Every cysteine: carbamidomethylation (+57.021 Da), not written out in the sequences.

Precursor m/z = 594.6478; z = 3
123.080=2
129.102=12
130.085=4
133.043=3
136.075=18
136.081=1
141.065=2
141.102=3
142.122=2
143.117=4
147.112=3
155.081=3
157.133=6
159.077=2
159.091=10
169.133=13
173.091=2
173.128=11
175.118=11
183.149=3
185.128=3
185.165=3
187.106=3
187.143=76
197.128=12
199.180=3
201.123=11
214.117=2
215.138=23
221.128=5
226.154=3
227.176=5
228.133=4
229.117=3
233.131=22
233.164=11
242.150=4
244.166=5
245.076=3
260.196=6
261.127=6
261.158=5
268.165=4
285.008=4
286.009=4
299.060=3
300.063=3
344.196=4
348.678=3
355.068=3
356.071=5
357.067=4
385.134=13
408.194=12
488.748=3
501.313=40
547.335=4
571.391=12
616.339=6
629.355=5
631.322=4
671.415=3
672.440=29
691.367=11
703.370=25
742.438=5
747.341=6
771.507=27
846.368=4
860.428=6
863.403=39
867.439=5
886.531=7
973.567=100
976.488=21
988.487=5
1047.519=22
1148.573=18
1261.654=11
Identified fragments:
501.313 → y4
863.403 → y7
703.370 → y6
1047.519 → y9
233.131 → a2
976.488 → y8
1148.573 → y10
197.128 → b2-CH4SO
408.194 → b3
129.102 → y1-H2O
1261.654 → y11
261.127 → b2
616.339 → y5
244.166 → y2
631.322 → y11++
130.085 → y1-NH3
846.368 → y7-NH3
344.196 → b3-CH4SO
671.415 → b6-CH4SO
147.112 → y1
133.043 → immonium C(cam)
226.154 → y2-H2O
488.748 → y8++
ID: M[Oxidation]LFLLTALCSDTRPK (prob. 0.99)
Modified residues: oxidation on M1 | Calculated mass: 1780.9216 Da | Intensity explained: 35% | Backbone bonds with an ion: 12 of 14 | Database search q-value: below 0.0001 | Species: Mytilus edulis | Precursor neutral mass: 1780.922 Da

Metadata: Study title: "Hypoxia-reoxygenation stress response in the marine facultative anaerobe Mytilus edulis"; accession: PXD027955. In terms of species, the sample is from Mytilus edulis. Conditions of this sample: material: digestive gland mitochondria; extract: phosphoprotein enrichment; treatment: normoxic control. Proteolysis was carried out with trypsin. The mass spectrometer was Q Exactive.